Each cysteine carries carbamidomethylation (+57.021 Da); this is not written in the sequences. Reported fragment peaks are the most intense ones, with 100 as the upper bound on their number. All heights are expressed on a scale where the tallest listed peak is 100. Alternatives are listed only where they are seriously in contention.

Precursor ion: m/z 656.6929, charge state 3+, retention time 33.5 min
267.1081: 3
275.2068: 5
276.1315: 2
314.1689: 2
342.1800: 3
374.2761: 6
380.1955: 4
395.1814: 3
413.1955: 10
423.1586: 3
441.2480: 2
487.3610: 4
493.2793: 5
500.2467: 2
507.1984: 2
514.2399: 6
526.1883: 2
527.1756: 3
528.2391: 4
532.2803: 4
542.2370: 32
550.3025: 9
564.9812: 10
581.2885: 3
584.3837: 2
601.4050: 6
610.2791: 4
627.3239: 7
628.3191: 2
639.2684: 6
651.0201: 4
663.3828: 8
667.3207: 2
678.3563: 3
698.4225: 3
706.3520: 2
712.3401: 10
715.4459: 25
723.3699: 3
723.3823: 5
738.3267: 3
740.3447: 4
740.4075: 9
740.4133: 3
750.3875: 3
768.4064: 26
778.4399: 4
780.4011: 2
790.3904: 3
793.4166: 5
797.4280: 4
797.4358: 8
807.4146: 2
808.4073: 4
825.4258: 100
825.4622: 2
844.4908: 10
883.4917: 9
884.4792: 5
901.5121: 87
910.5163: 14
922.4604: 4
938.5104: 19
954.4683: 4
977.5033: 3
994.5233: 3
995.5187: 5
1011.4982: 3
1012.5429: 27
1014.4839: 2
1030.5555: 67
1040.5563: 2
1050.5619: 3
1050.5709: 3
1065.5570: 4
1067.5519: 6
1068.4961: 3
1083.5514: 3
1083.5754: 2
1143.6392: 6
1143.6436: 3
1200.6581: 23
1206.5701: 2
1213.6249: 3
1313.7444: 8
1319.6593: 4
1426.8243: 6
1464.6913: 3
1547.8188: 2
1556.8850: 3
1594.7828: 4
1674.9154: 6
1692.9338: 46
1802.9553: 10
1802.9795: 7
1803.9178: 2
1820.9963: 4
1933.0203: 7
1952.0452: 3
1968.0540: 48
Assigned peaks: 275.2068: y2 +KK, 374.2761: y3 +V, 487.3610: y4 +L, 601.4050: y5 +N, 715.4459: y6 +N, 844.4908: y7 +E, 901.5121: y8 +G, 1030.5555: y9 +E, 1143.6392: y10 +I, 1200.6581: y11 +G, 1313.7444: y12 +I, 1426.8243: y13 +L, 778.4399: y14(2+) +E, 1692.9338: y15 +H, 564.9812: y15(3+), 1820.9963: y16 +Q, 276.1315: b2 +FQ, 413.1955: b3 +H, 542.2370: b4 +E, 768.4064: b6 +LI, 825.4258: b7 +G, 938.5104: b8 +I, 1067.5519: b9 +E, 1594.7828: b14, 584.3837: y5-17, 698.4225: y6-17, 883.4917: y8-18, 884.4792: y8-17, 1012.5429: y9-18, 1674.9154: y15-18, 1802.9795: y16-18, 395.1814: b3-18, 750.3875: b6-18, 807.4146: b7-18, 808.4073: b7-17, 1464.6913: b13-17, 514.2399: a4, 740.4075: a6, 797.4358: a7, 910.5163: a8, 651.0201: p-17(3+), 1968.0540: p, 267.1081: HE internal, 342.1800: NNL internal, 380.1955: HEL internal, 441.2480: NNLV internal, 493.2793: HELI internal
Putative peptide: FQHELIGIEGENNLVKK
Confidence: 99%
Mods: none
Theoretical neutral mass: 1967.0476 Da
Error: +4.7 ppm
Explained intensity: 78%
Bonds covered: 15 of 16
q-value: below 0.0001

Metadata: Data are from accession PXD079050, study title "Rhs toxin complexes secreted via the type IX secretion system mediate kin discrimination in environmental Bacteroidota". The sample under study is from Chryseobacterium nematophagum. The study asks how Rhs toxin complexes (RtnA, RtnB, RtnC) of Chryseobacterium nematophagum are secreted and whether secretion depends on the type IX secretion system. Culture supernatant proteins (secretomes) from wild type and a T9SS mutant were compared by label-free proteomics, three replicates each. Digest: trypsin. The data come from timsTOF HT.